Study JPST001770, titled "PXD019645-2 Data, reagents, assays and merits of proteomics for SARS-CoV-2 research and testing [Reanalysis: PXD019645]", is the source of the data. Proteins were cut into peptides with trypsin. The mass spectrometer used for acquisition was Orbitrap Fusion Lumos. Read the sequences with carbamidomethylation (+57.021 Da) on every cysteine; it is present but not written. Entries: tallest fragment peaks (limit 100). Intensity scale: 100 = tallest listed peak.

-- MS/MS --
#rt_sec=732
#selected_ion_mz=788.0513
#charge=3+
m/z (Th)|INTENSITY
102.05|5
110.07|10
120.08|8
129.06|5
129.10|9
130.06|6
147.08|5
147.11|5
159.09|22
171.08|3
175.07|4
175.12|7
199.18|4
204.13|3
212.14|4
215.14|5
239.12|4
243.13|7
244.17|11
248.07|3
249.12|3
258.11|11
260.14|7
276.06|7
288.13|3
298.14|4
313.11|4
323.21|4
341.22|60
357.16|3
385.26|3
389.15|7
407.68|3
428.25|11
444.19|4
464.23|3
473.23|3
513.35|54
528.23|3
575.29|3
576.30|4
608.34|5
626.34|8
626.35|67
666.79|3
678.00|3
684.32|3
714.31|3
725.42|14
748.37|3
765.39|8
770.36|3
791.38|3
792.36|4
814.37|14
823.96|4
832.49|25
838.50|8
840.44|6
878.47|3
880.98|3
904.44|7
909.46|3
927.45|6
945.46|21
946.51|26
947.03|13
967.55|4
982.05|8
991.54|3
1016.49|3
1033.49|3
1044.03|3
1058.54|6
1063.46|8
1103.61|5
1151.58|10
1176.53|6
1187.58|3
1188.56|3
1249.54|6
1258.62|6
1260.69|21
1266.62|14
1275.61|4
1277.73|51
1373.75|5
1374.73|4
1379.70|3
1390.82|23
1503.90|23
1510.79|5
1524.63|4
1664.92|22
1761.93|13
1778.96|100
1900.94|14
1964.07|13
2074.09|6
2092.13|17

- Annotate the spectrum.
  102.05 = imm. E, 110.07 = imm. H, 120.08 = imm. F, 129.10 = y1-H2O+, 147.08 = a2+, 147.11 = y1+, 159.09 = imm. W, 175.07 = b2+, 244.17 = y2+, 258.11 = b3-H2O+, 323.21 = y3-H2O+, 341.22 = y3+, 428.25 = y4+, 444.19 = b4-H2O+, 608.34 = y11++, 626.35 = y6+, 725.42 = y7+, 838.50 = y8+, 967.55 = y9+, 1044.03 = y19++, 1373.75 = y13+, 1510.79 = y14+, 1524.63 = b14+, 1900.94 = y18+

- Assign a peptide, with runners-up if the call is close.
  SSTWSMTAHGTTFELVPTSPPK [0.99]

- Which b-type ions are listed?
  b2 and b14.